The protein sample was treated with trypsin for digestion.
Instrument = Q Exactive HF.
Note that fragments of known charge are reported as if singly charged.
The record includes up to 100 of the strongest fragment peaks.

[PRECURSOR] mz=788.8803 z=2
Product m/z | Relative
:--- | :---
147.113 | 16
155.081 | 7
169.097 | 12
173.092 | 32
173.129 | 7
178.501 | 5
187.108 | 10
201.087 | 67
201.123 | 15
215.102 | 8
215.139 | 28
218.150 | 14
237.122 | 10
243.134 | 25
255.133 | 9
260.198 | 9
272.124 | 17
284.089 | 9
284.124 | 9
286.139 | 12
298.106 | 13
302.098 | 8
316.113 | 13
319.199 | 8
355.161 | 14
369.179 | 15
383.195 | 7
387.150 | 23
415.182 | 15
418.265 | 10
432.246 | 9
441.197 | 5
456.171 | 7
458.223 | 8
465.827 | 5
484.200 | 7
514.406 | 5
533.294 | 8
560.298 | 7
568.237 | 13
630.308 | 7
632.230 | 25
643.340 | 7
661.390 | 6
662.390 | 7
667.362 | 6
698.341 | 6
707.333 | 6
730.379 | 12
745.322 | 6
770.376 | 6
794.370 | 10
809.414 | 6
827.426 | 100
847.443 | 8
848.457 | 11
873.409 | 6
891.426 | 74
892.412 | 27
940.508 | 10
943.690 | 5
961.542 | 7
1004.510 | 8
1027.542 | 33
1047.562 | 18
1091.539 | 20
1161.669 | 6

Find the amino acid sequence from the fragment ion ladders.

A neutral mass of 1575.746 Da follows from the precursor at m/z 788.8803 with charge 2+.

Series: y; read from: C-terminus; start: water plus a proton (19.018):
y1 147.113: +128.095 = K
y2 260.198: +113.085 = L/I
y4 432.246: +172.048 = a gap that could be D + G
y5 560.298: +128.052 = Q
y6 707.333: +147.035 = M(+15.99)
y7 794.370: +87.037 = S
y8 891.426: +97.056 = P
y9 1004.510: +113.084 = L/I
y10 1091.539: +87.029 = S
Last y ion to MH+: 485.21 = a gap, left open

In the b series, reading runs from the N-terminus and begins at a proton (1.007):
b2 201.087: +200.080 = a gap that could be A + E, or C + P
b3 272.124: +71.037 = A
b4 387.150: +115.026 = D

Given the precursor mass, the b ion at 387.150 and the y ion at 1091.539 break bonds that are 99.07 apart: V

What the steps support is [gap 200.080]ADVSLPSM[Oxidation]Q[gap 172.048]LK; they leave the rest open. Leu and Ile weigh the same, so both are written L.

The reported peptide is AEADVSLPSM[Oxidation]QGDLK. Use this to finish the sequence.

200.080 Da is AE, whose residues add up to 200.080.
172.048 Da is GD, whose residues add up to 172.048.
Total: 1575.745 Da calculated, 1575.746 Da from the precursor.

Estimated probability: 0.99
Annotation: 147.113 y1, 260.198 y2, 432.246 y4, 560.298 y5, 707.333 y6, 794.370 y7, 891.426 y8, 1004.510 y9, 1091.539 y10, 201.087 b2, 272.124 b3, 387.150 b4, 643.340 y6-CH4SO, 827.426 y8-CH4SO, 873.409 y8-H2O, 940.508 y9-CH4SO, 1027.542 y10-CH4SO, 173.092 a2, 286.139 internal ADV, 298.106 internal EAD-H2O, 316.113 internal EAD, 415.182 internal EADV, 632.230 internal PSM[Oxidation]QGD